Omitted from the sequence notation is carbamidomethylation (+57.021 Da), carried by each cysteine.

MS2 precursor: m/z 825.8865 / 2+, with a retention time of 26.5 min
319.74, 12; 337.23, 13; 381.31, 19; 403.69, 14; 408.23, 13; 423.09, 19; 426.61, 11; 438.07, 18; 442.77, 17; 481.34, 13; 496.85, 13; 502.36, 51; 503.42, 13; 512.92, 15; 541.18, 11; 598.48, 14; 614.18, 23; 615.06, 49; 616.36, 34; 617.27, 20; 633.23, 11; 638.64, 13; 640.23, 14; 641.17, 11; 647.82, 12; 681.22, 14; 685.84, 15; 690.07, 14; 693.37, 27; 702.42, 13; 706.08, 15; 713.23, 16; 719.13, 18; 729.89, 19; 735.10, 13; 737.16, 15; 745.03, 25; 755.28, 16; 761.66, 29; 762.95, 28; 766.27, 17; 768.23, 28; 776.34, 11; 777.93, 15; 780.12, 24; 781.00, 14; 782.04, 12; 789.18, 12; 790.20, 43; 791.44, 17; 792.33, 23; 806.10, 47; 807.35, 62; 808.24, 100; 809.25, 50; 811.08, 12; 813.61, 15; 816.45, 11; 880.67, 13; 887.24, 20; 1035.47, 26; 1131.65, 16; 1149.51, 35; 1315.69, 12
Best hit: FQEGAEM[Oxidation]LLNPEEK - about even
Precursor neutral mass: 1649.758 Da
Peak assignments: 502.36 is y4, 1149.51 is b10, 616.36 is y5, 1035.47 is b9, 792.33 is b7-NH3, 1131.65 is b10-H2O, 503.42 is y4 isotope

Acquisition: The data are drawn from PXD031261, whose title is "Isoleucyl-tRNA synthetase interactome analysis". The sample is from Homo sapiens. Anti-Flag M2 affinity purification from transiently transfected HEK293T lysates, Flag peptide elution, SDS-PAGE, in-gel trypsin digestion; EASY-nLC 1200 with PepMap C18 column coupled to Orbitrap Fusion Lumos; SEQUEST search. Recorded for this sample: strain: HEK293T; material: cells (anti-Flag affinity purification eluate); treatment: bait: Flag-tagged IARS1 construct; extract: anti-Flag immunoprecipitation, in-gel trypsin digest. Digested with trypsin. The mass spectrometer used for acquisition was Orbitrap Fusion Lumos. Fragment tolerance: 0.5 m/z.